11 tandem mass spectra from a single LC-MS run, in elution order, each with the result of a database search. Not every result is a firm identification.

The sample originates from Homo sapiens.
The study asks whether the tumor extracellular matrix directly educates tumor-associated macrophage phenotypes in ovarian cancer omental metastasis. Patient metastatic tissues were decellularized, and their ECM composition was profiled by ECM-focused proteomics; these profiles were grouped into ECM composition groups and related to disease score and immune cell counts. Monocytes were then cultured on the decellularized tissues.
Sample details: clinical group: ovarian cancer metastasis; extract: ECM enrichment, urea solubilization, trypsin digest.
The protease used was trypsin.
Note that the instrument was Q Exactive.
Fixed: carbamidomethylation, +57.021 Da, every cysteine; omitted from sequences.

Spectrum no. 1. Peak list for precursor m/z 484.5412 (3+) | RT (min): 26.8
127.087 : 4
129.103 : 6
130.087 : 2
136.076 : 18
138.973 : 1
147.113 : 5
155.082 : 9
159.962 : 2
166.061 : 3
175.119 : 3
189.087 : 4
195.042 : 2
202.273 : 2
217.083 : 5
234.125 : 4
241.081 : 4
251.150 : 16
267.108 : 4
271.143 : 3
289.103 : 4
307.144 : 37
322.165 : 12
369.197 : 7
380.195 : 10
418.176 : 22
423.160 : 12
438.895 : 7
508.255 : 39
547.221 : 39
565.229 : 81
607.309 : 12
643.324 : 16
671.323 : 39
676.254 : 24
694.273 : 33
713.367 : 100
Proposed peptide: IHEAGYSEEECK
Estimated confidence: 99%
Mods: only the fixed ones | Residues the ladder does not order: I1-H2, A4-G5
Peaks accounted for:
147.113: y1
307.144: y2
565.229: y4
694.273: y5
251.150: b2
380.195: b3
508.255: b5
671.323: b6
129.103: y1-H2O
130.087: y1-NH3
418.176: y3-H2O
547.221: y4-H2O
676.254: y5-H2O
643.324: a6
189.087: int. SE-CO
217.083: int. SE
267.108: int. HE
136.076: imm(Y)

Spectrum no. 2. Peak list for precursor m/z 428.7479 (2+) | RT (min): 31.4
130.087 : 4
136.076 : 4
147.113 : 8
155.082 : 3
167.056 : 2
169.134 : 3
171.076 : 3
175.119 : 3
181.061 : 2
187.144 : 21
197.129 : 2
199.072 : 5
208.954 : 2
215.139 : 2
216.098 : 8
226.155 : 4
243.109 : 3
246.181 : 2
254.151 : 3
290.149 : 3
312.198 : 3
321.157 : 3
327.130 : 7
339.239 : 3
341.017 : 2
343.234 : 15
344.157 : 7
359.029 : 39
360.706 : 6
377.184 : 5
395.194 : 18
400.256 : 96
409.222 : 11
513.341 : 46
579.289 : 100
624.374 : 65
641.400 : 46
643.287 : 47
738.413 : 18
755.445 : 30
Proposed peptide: TNQIGPVK
Estimated confidence: 99%
Mods: none | Residues the ladder does not order: none
Peaks accounted for:
147.113: y1
246.181: y2
343.234: y3
400.256: y4
513.341: y5
641.400: y6
755.445: y7
216.098: b2
344.157: b3
130.087: y1-NH3
624.374: y6-NH3
738.413: y7-NH3
199.072: b2-NH3
327.130: b3-NH3
155.082: int. GP
169.134: int. PV-CO
197.129: int. PV
243.109: int. NQ
254.151: int. GPV

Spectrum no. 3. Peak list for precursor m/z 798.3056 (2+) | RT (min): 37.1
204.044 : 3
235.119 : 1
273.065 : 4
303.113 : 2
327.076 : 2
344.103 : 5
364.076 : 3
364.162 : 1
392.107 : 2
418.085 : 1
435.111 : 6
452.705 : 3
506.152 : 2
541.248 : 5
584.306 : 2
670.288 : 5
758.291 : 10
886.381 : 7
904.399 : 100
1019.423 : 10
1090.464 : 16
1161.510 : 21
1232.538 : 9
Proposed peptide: (+43.01)-CCAAADPHECYAK
Estimated confidence: 90%
Mods: carbamylation on the N-terminus | Residues the ladder does not order: P7-H8, C10-K13
Peaks accounted for:
541.248: y4
670.288: y5
904.399: y7
452.705: y7²⁺
1019.423: y8
1090.464: y9
1161.510: y10
1232.538: y11
204.044: b1
364.076: b2
435.111: b3
506.152: b4
886.381: y7-H2O
235.119: int. PH
303.113: int. CAA
364.162: int. PHE
758.291: int. PHECYA

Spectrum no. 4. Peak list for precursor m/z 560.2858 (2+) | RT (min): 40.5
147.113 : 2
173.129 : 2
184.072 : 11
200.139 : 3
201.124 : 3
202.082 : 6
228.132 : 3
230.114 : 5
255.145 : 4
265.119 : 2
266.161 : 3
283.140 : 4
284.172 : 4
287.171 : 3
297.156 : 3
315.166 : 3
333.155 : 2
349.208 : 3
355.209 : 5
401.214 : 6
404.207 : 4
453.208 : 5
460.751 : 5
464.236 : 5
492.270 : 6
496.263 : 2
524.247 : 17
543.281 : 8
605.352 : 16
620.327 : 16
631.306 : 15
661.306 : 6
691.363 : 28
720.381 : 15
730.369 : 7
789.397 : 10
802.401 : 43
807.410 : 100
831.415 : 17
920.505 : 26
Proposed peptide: (+43.01)-GTVQAGVDTTK
Estimated confidence: 85%
Not ruled out: something unlisted 15%
Mods: carbamylation on the N-terminus | Residues the ladder does not order: G1-T2, V3-Q4, G6-V7
Peaks accounted for:
147.113: y1
349.208: y3
464.236: y4
620.327: y6
691.363: y7
202.082: b2
802.401: y8-NH3
401.214: y8-H2O²⁺
184.072: b2-H2O
283.140: b3-H2O
228.132: int. AGV

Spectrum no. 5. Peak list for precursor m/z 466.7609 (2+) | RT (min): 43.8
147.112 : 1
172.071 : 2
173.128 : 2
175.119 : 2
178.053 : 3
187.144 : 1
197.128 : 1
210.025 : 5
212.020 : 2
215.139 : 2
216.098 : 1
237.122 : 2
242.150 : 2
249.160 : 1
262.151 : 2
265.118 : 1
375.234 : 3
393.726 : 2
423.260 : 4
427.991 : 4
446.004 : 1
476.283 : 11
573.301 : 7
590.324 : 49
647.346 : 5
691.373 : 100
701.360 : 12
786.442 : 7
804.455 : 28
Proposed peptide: GALTNTLSR
Estimated confidence: 99%
Mods: none | Residues the ladder does not order: G1-A2
Peaks accounted for:
175.119: y1
262.151: y2
375.234: y3
476.283: y4
590.324: y5
691.373: y6
804.455: y7
242.150: b3
573.301: y5-NH3
786.442: y7-H2O
393.726: y7-H2O²⁺
187.144: int. LT-CO
197.128: int. LT-H2O
215.139: int. LT
216.098: int. TN

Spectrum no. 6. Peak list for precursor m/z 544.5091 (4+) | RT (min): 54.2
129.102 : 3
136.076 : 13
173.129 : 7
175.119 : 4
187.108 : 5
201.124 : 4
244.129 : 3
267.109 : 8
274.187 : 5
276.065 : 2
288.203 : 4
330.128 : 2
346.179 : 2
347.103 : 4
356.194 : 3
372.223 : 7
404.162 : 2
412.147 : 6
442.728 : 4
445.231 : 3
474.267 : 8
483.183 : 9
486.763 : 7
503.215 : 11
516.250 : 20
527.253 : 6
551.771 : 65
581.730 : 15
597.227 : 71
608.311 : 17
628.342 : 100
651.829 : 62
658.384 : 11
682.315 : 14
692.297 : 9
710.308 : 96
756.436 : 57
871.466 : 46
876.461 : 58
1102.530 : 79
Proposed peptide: HESENLYSIACDKPQQ(+0.98)VR
Estimated confidence: 55%
Not ruled out: HESENLYSIACDKPQ(+0.98)QVR 45%
Same sequence; the site is what is uncertain.
Peaks accounted for, taking the likeliest candidate:
175.119: y1
274.187: y2
628.342: y5
756.436: y6
871.466: y7
516.250: y8²⁺
1102.530: y9
551.771: y9²⁺
608.311: y10²⁺
651.829: y11²⁺
267.109: b2
483.183: b4
597.227: b5
710.308: b6
692.297: b6-H2O
682.315: a6
173.129: int. SI-CO
201.124: int. SI
244.129: int. DK
276.065: int. CD
347.103: int. ACD
404.162: int. CDK
136.076: imm(Y)

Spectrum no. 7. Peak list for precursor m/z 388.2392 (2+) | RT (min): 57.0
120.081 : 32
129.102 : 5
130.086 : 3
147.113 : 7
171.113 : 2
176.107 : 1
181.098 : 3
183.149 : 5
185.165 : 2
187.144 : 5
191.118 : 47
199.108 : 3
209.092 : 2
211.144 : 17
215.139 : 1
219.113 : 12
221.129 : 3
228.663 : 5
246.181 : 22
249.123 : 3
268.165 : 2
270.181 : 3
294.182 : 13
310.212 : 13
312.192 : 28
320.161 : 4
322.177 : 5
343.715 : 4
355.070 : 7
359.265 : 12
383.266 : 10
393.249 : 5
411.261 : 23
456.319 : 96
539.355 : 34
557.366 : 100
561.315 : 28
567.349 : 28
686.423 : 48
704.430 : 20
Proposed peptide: AFTPLVK
Estimated confidence: 99%
Mods: none | Residues the ladder does not order: none
Peaks accounted for:
147.113: y1
246.181: y2
359.265: y3
456.319: y4
228.663: y4²⁺
557.366: y5
704.430: y6
219.113: b2
320.161: b3
129.102: y1-H2O
130.086: y1-NH3
539.355: y5-H2O
270.181: y5-H2O²⁺
686.423: y6-H2O
343.715: y6-H2O²⁺
191.118: a2
171.113: int. TP-CO
181.098: int. TP-H2O
183.149: int. PL-CO
199.108: int. TP
211.144: int. PL
221.129: int. FT-CO
249.123: int. FT
294.182: int. TPL-H2O
310.212: int. PLV
312.192: int. TPL
411.261: int. TPLV
120.081: imm(F)

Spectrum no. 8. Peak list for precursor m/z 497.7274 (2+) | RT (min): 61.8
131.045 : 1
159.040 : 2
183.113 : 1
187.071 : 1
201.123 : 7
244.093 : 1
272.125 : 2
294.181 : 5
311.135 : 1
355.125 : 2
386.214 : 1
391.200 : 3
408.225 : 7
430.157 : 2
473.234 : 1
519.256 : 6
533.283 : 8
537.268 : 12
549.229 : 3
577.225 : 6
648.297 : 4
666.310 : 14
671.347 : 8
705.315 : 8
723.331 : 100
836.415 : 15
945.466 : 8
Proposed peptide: (+43.01)-DLGEENFK
Estimated confidence: 90%
Mods: carbamylation on the N-terminus | Residues the ladder does not order: F7-K8
Peaks accounted for:
294.181: y2
408.225: y3
537.268: y4
666.310: y5
723.331: y6
836.415: y7
159.040: b1
272.125: b2
391.200: y3-NH3
519.256: y4-H2O
648.297: y5-H2O
705.315: y6-H2O
311.135: b3-H2O
131.045: a1
187.071: int. GE
244.093: int. EN
430.157: int. GEEN

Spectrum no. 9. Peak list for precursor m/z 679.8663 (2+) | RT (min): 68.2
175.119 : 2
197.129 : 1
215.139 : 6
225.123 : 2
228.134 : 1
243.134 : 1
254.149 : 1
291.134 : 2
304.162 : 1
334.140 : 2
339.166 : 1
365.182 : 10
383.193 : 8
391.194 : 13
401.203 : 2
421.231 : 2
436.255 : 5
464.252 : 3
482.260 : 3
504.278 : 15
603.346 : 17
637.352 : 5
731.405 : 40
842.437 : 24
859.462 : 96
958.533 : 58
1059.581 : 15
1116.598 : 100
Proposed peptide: Q(+0.98)LGTVQQVISER
Estimated confidence: 99%
Mods: deamidation on Q1 | Residues the ladder does not order: Q1-L2
Peaks accounted for:
175.119: y1
304.162: y2
391.194: y3
504.278: y4
603.346: y5
731.405: y6
859.462: y7
958.533: y8
1059.581: y9
1116.598: y10
243.134: b2
401.203: b4
842.437: y7-NH3
421.231: y7-H2O²⁺
225.123: b2-H2O
383.193: b4-H2O
482.260: b5-H2O
215.139: a2
228.134: int. VQ

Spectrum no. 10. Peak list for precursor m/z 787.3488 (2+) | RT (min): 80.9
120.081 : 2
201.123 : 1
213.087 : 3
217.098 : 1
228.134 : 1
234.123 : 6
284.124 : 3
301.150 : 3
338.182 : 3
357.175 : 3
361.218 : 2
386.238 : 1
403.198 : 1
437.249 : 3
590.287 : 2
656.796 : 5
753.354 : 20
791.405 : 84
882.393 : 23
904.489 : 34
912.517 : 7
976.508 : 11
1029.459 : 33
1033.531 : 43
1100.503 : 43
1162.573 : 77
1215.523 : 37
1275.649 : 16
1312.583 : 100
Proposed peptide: NFPDAFEYNN(+0.98)VSR
Estimated confidence: 60%
Not ruled out: NFPDAFEYN(+0.98)NVSR 35%
Same sequence; the site is what is uncertain.
Peaks accounted for, taking the likeliest candidate:
361.218: y3
590.287: y5
753.354: y6
882.393: y7
1029.459: y8
1100.503: y9
1215.523: y10
1312.583: y11
656.796: y11²⁺
234.123: a2
213.087: int. PD
284.124: int. PDA
120.081: imm(F)

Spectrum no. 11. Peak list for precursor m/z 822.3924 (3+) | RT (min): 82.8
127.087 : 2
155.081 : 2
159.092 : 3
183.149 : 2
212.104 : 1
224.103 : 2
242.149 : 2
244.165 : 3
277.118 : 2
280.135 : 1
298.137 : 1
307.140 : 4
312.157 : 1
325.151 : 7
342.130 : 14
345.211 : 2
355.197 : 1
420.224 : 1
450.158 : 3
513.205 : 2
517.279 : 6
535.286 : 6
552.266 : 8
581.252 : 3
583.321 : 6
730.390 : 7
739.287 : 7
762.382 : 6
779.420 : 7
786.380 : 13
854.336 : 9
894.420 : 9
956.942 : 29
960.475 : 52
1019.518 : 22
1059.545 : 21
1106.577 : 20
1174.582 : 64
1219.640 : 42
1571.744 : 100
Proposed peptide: GPSTPLPEDPNWN(+0.98)VTEFHTTPK
Estimated confidence: 75%
Not ruled out: GPSTPLPEDPN(+0.98)WNVTEFHTTPK 10%
Same sequence; the site is what is uncertain.
Peaks accounted for, taking the likeliest candidate:
244.165: y2
345.211: y3
583.321: y5
730.390: y6
960.475: y8
1059.545: y9
1174.582: y10
1571.744: y13
786.380: y13²⁺
956.942: y16²⁺
155.081: b2
894.420: b9
224.103: b3-H2O
325.151: b4-H2O
535.286: b6-H2O
127.087: a2
212.104: int. PN
277.118: int. EF
342.130: int. PED
513.205: int. DPNW
552.266: int. PLPED
159.092: imm(W)